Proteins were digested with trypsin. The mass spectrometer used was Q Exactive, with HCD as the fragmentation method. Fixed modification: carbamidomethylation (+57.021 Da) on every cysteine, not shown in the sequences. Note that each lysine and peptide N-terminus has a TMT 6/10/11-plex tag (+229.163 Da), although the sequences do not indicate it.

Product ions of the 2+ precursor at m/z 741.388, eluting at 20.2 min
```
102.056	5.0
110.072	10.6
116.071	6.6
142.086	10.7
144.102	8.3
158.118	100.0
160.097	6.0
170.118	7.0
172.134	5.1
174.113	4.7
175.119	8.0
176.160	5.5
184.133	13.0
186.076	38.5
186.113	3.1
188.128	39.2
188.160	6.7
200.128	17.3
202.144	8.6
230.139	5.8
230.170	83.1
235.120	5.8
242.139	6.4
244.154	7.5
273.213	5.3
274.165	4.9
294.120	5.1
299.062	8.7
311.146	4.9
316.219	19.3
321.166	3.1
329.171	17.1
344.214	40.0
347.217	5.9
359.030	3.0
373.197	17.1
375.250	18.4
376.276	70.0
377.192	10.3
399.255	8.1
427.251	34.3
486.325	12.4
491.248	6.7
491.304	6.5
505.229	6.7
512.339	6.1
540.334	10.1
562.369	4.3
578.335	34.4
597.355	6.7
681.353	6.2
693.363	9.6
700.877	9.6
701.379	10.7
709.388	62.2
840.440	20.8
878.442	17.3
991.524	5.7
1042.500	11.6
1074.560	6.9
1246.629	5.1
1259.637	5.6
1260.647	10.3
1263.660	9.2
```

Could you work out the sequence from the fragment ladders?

For precursor m/z 741.388 and charge 2+: neutral mass 1480.761 Da.

Beginning at water plus a proton (19.018), read the y ions from the C-terminus:
y1 376.276: +357.258 = K(+229.16)
y2 491.304: +115.028 = D
y3 578.335: +87.031 = S
y4 693.363: +115.028 = D
y6 878.442: +185.079 = a gap consistent with A + N, or G + Q
y7 991.524: +113.082 = L/I
From the last y ion to the whole peptide (MH+): 490.24 = a gap consistent with C(+57.02) + T, or M(+15.99) + N, after taking off the terminal +229.16

Take a proton (1.007) as the start and read the b series from the N-terminus:
b1 344.214: +343.207 = N with the terminal +229.16
b2 491.248: +147.034 = M(+15.99)

So far the sequence reads NM[Oxidation]L<185.079>DSDK, with masses in place of the unread parts. Any L could be I.

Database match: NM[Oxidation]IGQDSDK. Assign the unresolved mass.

GQ accounts for the 185.079 gap (calc. 185.080).
Peptide mass: 1480.760 Da (calculated).

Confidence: 0.99
Peak assignments: 230.170 (cleaved tag), 316.219 (a1+), 344.214 (b1+), 376.276 (y1+), 427.251 (b2-CH4SO+), 491.248 (b2+), 491.304 (y2+), 540.334 (b3-CH4SO+), 578.335 (y3+), 597.355 (b4-CH4SO+), 693.363 (y4+), 709.388 (p-CH4SO++), 840.440 (b6-CH4SO+), 878.442 (y6+), 991.524 (y7+), 1042.500 (b8-CH4SO+), 1074.560 (y8-CH4SO+)